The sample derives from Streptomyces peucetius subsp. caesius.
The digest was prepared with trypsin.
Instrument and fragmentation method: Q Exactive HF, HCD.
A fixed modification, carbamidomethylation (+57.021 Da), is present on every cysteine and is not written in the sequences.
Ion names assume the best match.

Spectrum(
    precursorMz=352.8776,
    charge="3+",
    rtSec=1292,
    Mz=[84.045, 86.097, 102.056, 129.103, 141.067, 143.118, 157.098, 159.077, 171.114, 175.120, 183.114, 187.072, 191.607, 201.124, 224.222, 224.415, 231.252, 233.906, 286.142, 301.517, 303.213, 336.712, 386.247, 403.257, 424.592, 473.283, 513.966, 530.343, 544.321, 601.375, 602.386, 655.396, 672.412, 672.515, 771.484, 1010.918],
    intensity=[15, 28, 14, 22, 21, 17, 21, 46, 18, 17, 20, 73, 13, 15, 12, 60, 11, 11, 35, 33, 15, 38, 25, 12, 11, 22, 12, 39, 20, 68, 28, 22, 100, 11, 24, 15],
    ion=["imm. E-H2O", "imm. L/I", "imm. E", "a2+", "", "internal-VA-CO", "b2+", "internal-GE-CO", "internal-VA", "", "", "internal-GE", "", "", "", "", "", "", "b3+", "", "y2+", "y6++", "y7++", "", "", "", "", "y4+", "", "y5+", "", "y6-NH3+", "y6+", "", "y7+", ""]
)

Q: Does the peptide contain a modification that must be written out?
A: No, nothing to report.

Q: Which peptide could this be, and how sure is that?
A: VGEVAANIRK
Posterior probability: 99%

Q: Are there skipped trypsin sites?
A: Missed sites: 1, after R9.